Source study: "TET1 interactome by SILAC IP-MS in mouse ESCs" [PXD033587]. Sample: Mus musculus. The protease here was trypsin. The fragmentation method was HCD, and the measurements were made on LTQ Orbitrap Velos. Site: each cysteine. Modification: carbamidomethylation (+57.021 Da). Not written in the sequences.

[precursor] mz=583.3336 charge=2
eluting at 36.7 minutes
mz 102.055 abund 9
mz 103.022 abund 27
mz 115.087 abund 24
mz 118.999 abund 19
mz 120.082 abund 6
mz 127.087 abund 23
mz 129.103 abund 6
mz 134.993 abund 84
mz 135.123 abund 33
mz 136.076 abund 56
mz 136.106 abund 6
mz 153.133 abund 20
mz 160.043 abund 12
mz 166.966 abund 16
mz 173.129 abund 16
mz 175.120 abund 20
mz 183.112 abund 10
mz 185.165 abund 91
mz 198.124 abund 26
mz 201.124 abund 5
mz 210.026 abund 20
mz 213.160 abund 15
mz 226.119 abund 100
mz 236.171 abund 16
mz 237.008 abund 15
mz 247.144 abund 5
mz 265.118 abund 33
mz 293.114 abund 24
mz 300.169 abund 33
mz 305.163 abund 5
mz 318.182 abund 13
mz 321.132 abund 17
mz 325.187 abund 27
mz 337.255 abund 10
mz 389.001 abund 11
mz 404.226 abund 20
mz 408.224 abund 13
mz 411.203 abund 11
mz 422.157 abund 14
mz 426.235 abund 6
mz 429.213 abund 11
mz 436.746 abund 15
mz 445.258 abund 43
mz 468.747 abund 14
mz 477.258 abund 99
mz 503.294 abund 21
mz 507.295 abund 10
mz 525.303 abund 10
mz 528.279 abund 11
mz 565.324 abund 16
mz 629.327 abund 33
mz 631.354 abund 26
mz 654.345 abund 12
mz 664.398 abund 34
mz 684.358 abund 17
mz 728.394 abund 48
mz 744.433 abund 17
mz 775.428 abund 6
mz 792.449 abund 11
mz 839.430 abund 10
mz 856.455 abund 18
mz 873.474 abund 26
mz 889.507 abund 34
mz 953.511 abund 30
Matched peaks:
102.055: immonium E
135.123: y1-H2O
136.106: y1-NH3
153.133: y1
185.165: a2
213.160: b2
236.171: y2-CH4SO
300.169: y2
325.187: internal-PQV
411.203: y3-H2O
426.235: internal-PQVT
429.213: y3
445.258: y8-CH4SO²⁺
468.747: y8-NH3²⁺
477.258: y8²⁺
525.303: internal-PQVTV
528.279: y4
629.327: y5
654.345: internal-PQVTVE
664.398: y6-CH4SO
728.394: y6
839.430: y7-NH3
856.455: y7
889.507: y8-CH4SO
953.511: y8
Best match: VIPQVTVEM[+15.9949]K[+6.0201]
Posterior probability: 99%
Modified residues: oxidation on M9 and a heavy SILAC label on K10; Chemical formula: C45[13C]6H90N12O16S; Error: +0.6 ppm; Intensity explained: 45%; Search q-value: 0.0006; Protein: DNA topoisomerase 2-alpha (Top2a, Q01320); Residues: 1217-1226; Organism: Mus musculus; Observed mass: 1164.653 Da; Order not fixed by the main ion series: V1-I2